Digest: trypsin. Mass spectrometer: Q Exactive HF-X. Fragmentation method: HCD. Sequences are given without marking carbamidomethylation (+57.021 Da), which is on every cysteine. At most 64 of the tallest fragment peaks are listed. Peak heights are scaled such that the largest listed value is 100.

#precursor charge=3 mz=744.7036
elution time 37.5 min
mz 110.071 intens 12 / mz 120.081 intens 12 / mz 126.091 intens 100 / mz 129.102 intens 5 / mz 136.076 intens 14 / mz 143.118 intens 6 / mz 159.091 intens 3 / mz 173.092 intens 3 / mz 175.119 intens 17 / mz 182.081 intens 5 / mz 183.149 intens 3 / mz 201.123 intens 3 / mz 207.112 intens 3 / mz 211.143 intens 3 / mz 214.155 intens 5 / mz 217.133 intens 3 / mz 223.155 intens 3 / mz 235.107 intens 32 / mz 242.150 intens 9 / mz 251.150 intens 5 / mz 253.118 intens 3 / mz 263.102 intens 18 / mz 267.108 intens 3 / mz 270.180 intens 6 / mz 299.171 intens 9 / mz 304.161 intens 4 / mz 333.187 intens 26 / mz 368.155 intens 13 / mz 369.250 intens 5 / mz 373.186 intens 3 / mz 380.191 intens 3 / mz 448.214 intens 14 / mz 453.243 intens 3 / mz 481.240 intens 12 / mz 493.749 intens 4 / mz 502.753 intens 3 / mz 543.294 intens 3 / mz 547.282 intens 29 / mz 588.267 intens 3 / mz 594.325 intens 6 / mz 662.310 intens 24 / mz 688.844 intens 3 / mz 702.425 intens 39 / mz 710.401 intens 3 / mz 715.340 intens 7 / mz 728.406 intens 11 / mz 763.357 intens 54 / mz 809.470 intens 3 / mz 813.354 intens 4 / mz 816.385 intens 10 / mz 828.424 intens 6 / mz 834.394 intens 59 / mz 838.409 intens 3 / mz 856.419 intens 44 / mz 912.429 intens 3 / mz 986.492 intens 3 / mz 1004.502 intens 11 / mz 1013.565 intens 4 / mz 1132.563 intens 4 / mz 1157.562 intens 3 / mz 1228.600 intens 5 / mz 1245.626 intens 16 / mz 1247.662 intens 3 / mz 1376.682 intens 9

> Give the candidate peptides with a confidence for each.
DFITEHIPFGAK[+42.0106]ATDVDSAR (high)

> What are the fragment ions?
110.071	immonium H
120.081	immonium F
126.091	immonium K(ac)-NH3
143.118	immonium K(ac)
173.092	AT internal
175.119	y1
183.149	IP-CO internal
211.143	IP internal
214.155	AK[+42.0106]-CO internal
223.155	HI-CO internal
235.107	a2
242.150	AK[+42.0106] internal
251.150	HI internal
263.102	b2
267.108	EH internal
299.171	GAK[+42.0106] internal
333.187	y3
368.155	TEH internal
373.186	PFGA internal
380.191	EHI internal
448.214	y4
481.240	ITEH internal
493.749	y9-H2O++
502.753	y9++
543.294	PFGAK[+42.0106] internal
547.282	y5
588.267	b5-H2O
662.310	y6
688.844	y13++
763.357	y7
816.385	y8-H2O
828.424	a7
834.394	y8
838.409	b7-H2O
856.419	b7
986.492	y9-H2O
1004.502	y9
1132.563	y11
1157.562	b10
1228.600	b11
1376.682	y13